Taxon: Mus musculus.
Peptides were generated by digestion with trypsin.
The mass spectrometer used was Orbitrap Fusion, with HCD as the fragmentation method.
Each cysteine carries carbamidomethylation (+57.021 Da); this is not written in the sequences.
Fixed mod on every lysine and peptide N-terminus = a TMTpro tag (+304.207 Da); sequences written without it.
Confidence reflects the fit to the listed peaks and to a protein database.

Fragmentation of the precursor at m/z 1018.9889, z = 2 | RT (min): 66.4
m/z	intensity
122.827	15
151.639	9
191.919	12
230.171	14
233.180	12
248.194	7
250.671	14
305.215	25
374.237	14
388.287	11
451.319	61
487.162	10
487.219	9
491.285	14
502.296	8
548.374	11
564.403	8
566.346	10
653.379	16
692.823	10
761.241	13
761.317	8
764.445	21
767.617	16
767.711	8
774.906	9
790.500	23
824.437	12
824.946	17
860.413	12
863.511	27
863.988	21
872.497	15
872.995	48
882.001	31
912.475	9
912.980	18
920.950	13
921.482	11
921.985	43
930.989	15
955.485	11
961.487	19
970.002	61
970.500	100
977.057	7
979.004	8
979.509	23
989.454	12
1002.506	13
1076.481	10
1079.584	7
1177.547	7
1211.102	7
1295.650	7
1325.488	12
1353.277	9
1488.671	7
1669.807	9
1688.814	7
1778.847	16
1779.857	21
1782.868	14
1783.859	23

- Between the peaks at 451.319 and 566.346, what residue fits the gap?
  The two peaks differ by 115.027; this matches aspartate (D), residue mass 115.027.

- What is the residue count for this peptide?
  Residue count: 13.

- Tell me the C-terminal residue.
  It is lysine (K).

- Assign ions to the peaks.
  cleaved tag (305.215), y1+ (451.319), b2-H3PO4+ (502.296), y2+ (566.346), y3+ (653.379), b6-H3PO4+ (860.413), y5+ (863.511), p-H3PO4++ (970.002), p-H3PO4++ M+1 (970.500), b7-H3PO4+ (989.454), b8-H3PO4+ (1076.481), y7+ (1079.584), b12-H3PO4+ (1488.671)

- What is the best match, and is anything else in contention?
  S[Phospho]QGGEDESPLSDK
Reliability: near certain

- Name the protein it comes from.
  Repressor of RNA polymerase III transcription MAF1 homolog (Maf1, Q9D0U6), residues 75 to 87.

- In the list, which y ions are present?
  y1, y2, y3, y5 and y7.